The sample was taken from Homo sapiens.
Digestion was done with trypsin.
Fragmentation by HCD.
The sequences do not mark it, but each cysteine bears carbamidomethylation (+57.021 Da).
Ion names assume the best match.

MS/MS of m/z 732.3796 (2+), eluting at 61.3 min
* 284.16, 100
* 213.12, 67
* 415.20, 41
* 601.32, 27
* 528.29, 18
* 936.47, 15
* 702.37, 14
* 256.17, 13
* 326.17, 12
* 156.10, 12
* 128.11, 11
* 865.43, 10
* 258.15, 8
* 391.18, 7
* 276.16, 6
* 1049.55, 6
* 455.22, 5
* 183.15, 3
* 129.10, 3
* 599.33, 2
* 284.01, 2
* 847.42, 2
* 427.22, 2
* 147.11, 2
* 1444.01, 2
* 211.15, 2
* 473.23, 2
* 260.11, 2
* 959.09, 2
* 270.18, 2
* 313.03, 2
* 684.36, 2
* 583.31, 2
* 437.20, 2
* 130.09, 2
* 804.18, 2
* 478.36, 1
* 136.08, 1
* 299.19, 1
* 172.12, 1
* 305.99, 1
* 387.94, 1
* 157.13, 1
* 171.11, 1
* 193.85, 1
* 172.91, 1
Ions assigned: 128.11: a1, 129.10: y1-H2O, 130.09: y1-NH3, 136.08: imm(Y), 147.11: y1, 156.10: b1, 183.15: int. PL-CO, 211.15: int. PL, 213.12: b2, 256.17: a3, 258.15: y2-H2O, 260.11: int. GAM, 276.16: y2, 284.16: b3, 326.17: int. PLD, 391.18: y3, 415.20: b4, 427.22: int. TPLD, 455.22: int. PLDE, 528.29: b5, 583.31: y5-H2O, 599.33: b6, 601.32: y5, 684.36: y6-H2O, 702.37: y6, 847.42: y7-H2O, 865.43: y7, 936.47: y8, 1049.55: y9
Peptide call: [Acetyl]-IGAMLAYTPLDEK (0.99)
Elemental formula: C66H106N14O21S; Mass error: +4.7 ppm; Intensity explained: 94%; Cleavages seen: 11 of 12; Order not shown by the fragments: P9-L10